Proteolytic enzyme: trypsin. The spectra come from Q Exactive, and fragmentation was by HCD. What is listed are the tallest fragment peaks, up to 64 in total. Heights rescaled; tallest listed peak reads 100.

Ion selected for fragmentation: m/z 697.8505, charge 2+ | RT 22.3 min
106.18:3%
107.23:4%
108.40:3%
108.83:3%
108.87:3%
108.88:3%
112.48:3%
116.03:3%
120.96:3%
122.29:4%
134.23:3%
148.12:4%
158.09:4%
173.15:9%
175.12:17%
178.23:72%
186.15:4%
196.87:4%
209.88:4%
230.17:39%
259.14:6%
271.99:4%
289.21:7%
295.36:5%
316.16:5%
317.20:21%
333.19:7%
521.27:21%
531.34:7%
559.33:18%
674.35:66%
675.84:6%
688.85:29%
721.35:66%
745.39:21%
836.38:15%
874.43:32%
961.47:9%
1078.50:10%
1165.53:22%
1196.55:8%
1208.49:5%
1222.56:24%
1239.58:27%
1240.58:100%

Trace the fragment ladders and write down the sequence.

Neutral precursor mass: 1393.686 Da, from m/z 697.8505 at charge 2+.

y series, reading in from the C-terminus, initial value water plus a proton (19.018):
y1 175.12: +156.10 = R
y3 333.19: +158.07 = maybe A + S, or G + T; order not shown
y5 521.27: +188.08 = maybe G + M, or S + T; order not shown
y7 721.35: +200.08 = maybe A + E; order not shown
y8 836.38: +115.03 = D
y10 1078.50: +242.12 = maybe E + L/I, or N + Q; order not shown
MH+ exceeds the last y ion by 316.19, corresponding to S with the terminal +229.16

b series, reading in from the N-terminus, initial value a proton (1.007):
b1 317.20: +316.19 = S with the terminal +229.16
b3 559.33: +242.13 = maybe E + L/I; order not shown
b4 674.35: +115.02 = D
b5 745.39: +71.04 = A
b6 874.43: +129.04 = E
b7 961.47: +87.04 = S

Between the cleavages of b 961.47 and y 333.19, by the precursor mass: 101.04 = T

Combined: [TMT6plex]-S<242.13>DAEST<158.07>R. These steps give only the mass of each gap.

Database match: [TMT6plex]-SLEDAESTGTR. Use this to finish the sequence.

LE weighs 242.127, for the gap of 242.13.
GT weighs 158.069, for the gap of 158.07.
The peptide's calculated mass is 1393.689 Da.

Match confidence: very strong, 99%
Fragment assignments: 674.35: b4; 721.35: y7; 230.17: intact tag; 874.43: b6; 688.85: parent-H2O²⁺; 317.20: b1; 521.27: y5; 745.39: b5; 559.33: b3; 175.12: y1; 836.38: y8; 1078.50: y10; 961.47: b7; 531.34: a3; 333.19: y3; 289.21: a1; 259.14: y2-NH3; 316.16: y3-NH3; 158.09: y1-NH3